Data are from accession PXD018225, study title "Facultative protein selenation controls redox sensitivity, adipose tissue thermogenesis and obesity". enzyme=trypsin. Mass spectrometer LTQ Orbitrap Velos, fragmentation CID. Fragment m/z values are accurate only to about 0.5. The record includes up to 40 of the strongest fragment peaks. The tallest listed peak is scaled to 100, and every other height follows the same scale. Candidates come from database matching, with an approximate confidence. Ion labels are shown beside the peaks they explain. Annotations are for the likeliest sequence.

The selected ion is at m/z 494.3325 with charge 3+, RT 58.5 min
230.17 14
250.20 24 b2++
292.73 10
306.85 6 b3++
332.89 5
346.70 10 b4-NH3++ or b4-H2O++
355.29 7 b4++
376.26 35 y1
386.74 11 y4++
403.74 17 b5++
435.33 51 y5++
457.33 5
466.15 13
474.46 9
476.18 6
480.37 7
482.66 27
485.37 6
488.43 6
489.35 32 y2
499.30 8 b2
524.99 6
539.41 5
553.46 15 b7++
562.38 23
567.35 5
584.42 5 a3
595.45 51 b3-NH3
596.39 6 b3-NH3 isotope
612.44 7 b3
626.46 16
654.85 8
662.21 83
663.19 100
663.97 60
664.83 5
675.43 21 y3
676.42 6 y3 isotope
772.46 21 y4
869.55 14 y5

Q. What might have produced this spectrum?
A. [TMT6plex]-LRLPPWLK[TMT6plex], probability 0.99